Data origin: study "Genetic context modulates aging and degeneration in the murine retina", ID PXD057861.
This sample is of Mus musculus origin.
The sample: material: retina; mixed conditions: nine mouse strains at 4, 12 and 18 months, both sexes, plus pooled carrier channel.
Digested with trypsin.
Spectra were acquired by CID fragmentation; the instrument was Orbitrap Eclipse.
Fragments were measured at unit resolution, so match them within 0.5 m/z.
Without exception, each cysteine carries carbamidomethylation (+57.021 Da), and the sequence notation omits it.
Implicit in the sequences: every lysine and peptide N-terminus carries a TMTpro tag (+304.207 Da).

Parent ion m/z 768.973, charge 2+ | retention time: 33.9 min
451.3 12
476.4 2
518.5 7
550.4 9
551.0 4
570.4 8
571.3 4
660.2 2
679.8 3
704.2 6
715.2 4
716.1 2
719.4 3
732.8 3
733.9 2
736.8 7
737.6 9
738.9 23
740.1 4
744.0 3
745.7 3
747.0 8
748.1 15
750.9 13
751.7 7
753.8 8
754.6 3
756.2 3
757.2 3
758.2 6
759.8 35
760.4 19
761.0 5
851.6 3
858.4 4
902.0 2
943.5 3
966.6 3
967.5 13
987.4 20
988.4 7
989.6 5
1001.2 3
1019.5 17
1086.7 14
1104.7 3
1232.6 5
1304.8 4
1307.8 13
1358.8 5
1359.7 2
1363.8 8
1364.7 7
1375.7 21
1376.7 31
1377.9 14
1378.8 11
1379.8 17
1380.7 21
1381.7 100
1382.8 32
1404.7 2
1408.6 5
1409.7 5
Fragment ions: y1 +K 451.3, y2 +V 550.4, y5 +ATE 851.6, y7 +PA 1019.5, b2 +GR 518.5, b6 858.4, b7 +E 987.4, b8 +V 1086.7, prec-H2O²⁺ 759.8, b7 isotope 988.4
Candidate: GRPAATEVK (high)
Modified residues: only the fixed ones | Monoisotopic mass: 1535.9281 Da | Share of listed intensity explained: 20% | Cleavages seen: 5 of 8 | Protein match: PC4 and SFRS1-interacting protein (Psip1, Q99JF8) | Measured neutral mass: 1535.931 Da | Residues whose order the peaks leave open: G1-R2, P3-A4, A5-T6